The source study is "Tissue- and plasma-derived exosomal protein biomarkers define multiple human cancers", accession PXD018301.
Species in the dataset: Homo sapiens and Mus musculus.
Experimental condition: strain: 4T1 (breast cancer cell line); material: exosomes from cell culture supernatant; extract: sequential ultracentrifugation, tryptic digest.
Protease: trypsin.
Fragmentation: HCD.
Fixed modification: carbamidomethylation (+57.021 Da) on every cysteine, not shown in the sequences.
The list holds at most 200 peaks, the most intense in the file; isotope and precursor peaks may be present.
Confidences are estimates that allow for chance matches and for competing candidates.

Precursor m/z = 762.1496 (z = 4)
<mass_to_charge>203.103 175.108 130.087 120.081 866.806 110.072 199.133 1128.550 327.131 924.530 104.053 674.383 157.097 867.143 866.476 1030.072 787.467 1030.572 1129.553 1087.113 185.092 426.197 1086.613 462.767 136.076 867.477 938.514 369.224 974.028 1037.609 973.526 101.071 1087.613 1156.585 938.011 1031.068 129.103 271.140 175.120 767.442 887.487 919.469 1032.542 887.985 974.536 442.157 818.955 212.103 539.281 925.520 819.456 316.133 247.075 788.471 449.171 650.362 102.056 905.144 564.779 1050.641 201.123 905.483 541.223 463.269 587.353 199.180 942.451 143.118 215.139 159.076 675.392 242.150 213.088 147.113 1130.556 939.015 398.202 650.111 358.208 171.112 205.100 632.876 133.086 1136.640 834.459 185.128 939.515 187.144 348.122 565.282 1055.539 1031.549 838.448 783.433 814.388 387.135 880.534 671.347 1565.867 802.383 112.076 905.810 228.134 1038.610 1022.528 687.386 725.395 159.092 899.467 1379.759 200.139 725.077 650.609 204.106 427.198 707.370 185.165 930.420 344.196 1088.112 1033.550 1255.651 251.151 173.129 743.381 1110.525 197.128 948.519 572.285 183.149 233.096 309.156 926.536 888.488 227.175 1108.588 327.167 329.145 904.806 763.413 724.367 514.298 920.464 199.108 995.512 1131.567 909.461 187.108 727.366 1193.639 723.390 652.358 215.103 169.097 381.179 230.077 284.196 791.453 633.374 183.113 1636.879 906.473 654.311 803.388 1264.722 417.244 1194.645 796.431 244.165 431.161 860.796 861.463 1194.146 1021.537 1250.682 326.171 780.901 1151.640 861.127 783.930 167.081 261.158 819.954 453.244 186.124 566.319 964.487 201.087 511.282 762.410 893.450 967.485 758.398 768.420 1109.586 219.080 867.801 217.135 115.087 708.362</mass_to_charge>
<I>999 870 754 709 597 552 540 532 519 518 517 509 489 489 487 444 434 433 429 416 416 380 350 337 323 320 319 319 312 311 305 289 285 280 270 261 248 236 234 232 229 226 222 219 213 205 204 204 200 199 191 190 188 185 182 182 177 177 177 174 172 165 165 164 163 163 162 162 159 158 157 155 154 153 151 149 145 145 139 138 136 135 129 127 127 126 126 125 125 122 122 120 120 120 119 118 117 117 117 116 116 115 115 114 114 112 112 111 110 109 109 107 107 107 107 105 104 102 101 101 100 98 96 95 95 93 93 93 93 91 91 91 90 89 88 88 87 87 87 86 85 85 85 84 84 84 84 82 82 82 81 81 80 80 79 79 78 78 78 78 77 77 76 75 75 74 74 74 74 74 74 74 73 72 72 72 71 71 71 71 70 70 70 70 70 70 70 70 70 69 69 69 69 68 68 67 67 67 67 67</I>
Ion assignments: y1 (175.120) | y3 (417.244) | y5 (587.353) | y6 (674.383) | y7 (787.467) | y8 (924.530) | y8++ (462.767) | y9 (1037.609) | y11 (1264.722) | y11++ (632.876) | y12 (1379.759) | y14 (1565.867) | y14++ (783.433) | y15++ (818.955) | y16++ (887.487) | y17++ (938.011) | y18++ (973.526) | y19++ (1030.072) | y20++ (1086.613) | y23++ (1250.682) | y24+++ (866.476) | y25+++ (904.806) | b2 (203.103) | b4 (449.171) | b2-H2O (185.092) | b3-H2O (316.133) | b4-H2O (431.161) | a2 (175.108) | int. GLL (284.196) | int. DPN (327.131) | int. NDV (329.145) | int. TMD (348.122) | int. PNDV (426.197) | int. DPND (442.157) | int. PNDVI (539.281) | imm. E (102.056) | imm. M (104.053) | imm. H (110.072) | b2 isotope (204.106) | int. PNDV isotope (427.198) | y8++ isotope (463.269) | y11++ isotope (633.374) | y6 isotope (675.392) | y14++ isotope (783.930) | y7 isotope (788.471) | y15++ isotope (819.456) | y15++ 2nd isotope (819.954) | y24+++ isotope (866.806) | y24+++ 2nd isotope (867.143) | y24+++ 3rd isotope (867.477) | y16++ isotope (887.985) | y16++ 2nd isotope (888.488) | y25+++ isotope (905.144) | y25+++ 2nd isotope (905.483) | y25+++ 3rd isotope (905.810) | y17++ isotope (938.514) | y17++ 2nd isotope (939.015) | y17++ 3rd isotope (939.515) | y18++ isotope (974.028) | y18++ 2nd isotope (974.536) | y19++ isotope (1030.572) | y19++ 2nd isotope (1031.068) | y9 isotope (1038.610) | y20++ isotope (1087.113) | y20++ 2nd isotope (1087.613) | y20++ 3rd isotope (1088.112)
Shortlist:
#1 TTMDPNDVILATHASVDNLLHLSGLLER - 0.99
Modifications: none; Molecular formula: C131H217N37O44S; Calculated monoisotopic mass: 3044.5601 Da; Precursor error: +3.0 ppm; Explained intensity: 49%; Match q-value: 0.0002; Precursor neutral mass: 3044.569 Da; Order taken from the database: N6-V8, S15-V16, N18-L19, G24-L25, L26-E27